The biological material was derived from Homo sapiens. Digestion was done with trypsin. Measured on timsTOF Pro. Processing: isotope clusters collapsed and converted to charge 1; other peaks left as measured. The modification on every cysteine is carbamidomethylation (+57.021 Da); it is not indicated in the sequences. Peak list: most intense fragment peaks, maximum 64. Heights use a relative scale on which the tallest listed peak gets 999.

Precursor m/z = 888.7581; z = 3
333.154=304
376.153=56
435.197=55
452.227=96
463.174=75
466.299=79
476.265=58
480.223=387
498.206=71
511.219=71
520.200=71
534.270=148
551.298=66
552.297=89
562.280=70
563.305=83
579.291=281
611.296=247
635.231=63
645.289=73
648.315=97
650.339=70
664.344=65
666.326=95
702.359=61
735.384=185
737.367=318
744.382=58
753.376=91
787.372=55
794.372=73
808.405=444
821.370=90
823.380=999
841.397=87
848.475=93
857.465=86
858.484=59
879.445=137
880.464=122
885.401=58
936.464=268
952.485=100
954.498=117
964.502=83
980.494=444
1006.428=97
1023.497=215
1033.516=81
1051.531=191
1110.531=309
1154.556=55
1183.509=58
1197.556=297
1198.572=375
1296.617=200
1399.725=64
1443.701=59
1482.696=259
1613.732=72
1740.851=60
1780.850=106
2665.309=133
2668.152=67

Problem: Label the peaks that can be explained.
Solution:
- 476.27: y4
- 563.31: y5 +S
- 650.34: y6 +S
- 737.37: y7 +S
- 808.41: y8 +A
- 879.45: y9 +A
- 980.49: y10 +T
- 1051.53: y11 +A
- 664.34: b5
- 735.38: b6 +A
- 848.48: b7 +L
- 1482.70: b12
- 1613.73: b13 +M
- 1033.52: y11-H2O
- 611.30: b10-H2O++

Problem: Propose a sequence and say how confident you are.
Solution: KLCYVALDFENEMATAASSSSLEK
Reliability: firm

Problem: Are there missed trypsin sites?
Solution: Cleavage was missed after K1, for a total of 1.

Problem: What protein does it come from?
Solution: Actin, alpha skeletal muscle (ACTA1, P68133), residues 217 to 240; the same sequence is also encoded elsewhere (other genes: 3).

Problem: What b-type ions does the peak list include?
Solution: b5, b6, b7, b12 and b13.

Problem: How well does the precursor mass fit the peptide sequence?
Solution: Expected m/z 888.7559; deviation +2.5 ppm.